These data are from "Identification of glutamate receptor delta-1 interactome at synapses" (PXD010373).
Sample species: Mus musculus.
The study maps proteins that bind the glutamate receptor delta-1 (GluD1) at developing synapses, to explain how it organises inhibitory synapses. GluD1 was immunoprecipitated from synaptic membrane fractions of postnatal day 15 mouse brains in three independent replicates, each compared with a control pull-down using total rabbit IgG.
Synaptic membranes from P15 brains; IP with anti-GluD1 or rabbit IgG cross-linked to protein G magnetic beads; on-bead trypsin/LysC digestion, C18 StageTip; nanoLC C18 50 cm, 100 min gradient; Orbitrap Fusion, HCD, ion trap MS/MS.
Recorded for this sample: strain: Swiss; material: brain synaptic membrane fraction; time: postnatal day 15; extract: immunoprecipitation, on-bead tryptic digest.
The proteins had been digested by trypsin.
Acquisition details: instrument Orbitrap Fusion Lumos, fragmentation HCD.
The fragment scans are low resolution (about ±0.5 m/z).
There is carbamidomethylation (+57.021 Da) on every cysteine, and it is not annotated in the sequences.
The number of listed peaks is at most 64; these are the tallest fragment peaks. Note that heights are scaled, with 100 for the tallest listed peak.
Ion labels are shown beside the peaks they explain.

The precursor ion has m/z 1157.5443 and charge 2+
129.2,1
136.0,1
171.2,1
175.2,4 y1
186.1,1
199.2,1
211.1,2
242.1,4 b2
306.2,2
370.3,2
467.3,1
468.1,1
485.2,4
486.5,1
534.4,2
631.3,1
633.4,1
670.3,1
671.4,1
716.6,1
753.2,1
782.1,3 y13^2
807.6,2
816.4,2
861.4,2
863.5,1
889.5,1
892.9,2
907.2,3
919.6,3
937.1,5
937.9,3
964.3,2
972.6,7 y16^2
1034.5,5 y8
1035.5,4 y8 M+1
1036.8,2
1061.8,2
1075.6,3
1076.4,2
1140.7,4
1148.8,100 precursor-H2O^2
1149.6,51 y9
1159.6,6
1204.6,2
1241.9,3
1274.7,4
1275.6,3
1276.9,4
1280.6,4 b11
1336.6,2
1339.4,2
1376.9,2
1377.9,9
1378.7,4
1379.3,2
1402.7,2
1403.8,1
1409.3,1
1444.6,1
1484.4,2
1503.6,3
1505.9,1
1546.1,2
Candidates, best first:
1. QLEMSYGTVRDSAVYEYFR, firm
Formula: C103H152N26O33S | Monoisotopic mass: 2313.0736 Da | Precursor mass error: +0.2 ppm | Explained intensity: 59% | Bond coverage: 6 of 18 | Protein match: Glutamate receptor ionotropic, delta-1 (Grid1, Q61627) | Protein positions: 674-692 | Residues the ladder does not order: Q1-L2, M4-Y6, G7-R10, S12-F18